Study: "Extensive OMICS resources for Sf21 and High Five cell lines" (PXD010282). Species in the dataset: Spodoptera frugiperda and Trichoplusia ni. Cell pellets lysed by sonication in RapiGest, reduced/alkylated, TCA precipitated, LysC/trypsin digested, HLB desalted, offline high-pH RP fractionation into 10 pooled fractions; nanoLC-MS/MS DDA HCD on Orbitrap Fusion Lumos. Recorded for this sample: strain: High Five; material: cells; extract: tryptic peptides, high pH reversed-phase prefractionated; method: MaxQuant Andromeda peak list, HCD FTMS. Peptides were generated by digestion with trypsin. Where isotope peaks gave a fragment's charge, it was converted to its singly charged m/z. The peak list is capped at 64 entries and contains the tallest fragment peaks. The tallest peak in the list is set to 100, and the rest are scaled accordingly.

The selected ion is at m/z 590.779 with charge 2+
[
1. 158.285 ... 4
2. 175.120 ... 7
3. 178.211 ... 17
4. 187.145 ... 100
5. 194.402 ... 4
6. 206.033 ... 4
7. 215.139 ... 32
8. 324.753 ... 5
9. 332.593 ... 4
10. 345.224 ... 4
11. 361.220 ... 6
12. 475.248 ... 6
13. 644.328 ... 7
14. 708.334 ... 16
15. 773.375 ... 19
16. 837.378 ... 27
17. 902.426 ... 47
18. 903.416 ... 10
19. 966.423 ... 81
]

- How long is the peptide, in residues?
  10 residues in total.

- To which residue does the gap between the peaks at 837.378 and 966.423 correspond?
  The match is glutamate (E): gap 129.045, residue mass 129.043.

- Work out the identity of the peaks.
  175.120,y1 +R
345.224,y3 +LG
708.334,y6 +SM(+15.99)E
837.378,y7 +E
966.423,y8 +E
215.139,b2 +TL
773.375,y7-CH4SO
902.426,y8-CH4SO
187.145,a2

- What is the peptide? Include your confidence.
  TLEESM(+15.99)ELGR [0.99]

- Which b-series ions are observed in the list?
  b2.

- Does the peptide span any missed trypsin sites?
  It has none.

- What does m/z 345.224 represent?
  That peak, m/z 345.224, is y3: the last 3 residues (LGR), charge 1+.

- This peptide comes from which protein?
  DNA polymerase (LOC118267238, A0A9R0D1L1, Spodoptera frugiperda), residues 749 to 758 (shared; other genes: 2).